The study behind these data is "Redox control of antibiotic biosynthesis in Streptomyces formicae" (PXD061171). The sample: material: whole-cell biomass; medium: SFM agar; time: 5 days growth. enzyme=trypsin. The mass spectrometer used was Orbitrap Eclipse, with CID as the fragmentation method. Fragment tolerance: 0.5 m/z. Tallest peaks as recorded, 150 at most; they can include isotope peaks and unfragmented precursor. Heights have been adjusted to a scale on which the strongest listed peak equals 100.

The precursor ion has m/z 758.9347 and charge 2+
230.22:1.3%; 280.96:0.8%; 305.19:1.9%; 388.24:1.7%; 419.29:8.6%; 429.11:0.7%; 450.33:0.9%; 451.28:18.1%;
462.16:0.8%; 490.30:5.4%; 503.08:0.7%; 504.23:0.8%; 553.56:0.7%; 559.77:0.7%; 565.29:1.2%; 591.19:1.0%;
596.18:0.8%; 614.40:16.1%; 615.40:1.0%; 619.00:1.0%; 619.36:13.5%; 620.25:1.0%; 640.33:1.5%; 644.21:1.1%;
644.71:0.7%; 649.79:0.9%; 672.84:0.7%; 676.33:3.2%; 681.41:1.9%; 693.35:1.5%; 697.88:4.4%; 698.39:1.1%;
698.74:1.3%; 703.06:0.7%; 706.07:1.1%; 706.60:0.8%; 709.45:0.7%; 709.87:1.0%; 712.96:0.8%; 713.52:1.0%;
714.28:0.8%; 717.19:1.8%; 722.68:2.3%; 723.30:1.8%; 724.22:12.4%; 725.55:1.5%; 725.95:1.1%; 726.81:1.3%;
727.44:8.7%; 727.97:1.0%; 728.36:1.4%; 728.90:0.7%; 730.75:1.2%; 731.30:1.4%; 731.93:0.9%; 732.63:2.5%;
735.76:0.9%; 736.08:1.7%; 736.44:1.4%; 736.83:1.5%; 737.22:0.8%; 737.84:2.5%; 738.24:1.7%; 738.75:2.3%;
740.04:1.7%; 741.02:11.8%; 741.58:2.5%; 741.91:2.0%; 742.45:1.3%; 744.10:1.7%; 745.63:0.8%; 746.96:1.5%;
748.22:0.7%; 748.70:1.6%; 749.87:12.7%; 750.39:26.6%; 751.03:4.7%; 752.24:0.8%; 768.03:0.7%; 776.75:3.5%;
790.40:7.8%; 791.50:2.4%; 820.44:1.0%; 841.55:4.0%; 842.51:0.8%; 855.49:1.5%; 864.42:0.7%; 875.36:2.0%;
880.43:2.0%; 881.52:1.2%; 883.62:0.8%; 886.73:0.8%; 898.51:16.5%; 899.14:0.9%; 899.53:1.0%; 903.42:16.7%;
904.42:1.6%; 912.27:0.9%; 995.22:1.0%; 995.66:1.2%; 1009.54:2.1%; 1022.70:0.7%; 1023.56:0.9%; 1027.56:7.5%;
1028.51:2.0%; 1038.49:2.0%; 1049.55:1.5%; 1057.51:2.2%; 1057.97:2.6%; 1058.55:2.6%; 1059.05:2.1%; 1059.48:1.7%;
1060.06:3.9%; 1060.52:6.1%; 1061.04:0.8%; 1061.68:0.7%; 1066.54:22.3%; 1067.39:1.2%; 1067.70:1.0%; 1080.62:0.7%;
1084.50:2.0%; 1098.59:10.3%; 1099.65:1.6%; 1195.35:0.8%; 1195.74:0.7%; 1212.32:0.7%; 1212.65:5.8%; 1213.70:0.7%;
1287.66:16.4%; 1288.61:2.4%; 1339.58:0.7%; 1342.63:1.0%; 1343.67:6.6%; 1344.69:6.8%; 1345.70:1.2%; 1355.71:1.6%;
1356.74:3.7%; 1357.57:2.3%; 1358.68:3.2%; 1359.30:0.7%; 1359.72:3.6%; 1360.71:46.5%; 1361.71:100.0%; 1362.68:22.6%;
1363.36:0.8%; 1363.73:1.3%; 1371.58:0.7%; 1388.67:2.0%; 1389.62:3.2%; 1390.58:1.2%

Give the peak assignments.
451.28 [y1], 614.40 [y2], 727.44 [y3], 841.55 [y4], 898.51 [y5], 1027.56 [y6], 1098.59 [y7], 419.29 [b1], 490.30 [b2], 619.36 [b3], 676.33 [b4], 790.40 [b5], 903.42 [b6], 1066.54 [b7], 880.43 [y5-18], 1009.54 [y6-18], 749.87 [precursor-18^2+], 615.40 [y2 isotope], 620.25 [b3 isotope], 791.50 [b5 isotope], 842.51 [y4 isotope], 904.42 [b6 isotope], 1028.51 [y6 isotope], 1067.39 [b7 isotope], 1099.65 [y7 isotope]

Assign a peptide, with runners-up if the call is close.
{"(tmtpro)-NAEGNLYK(tmtpro)": 0.99}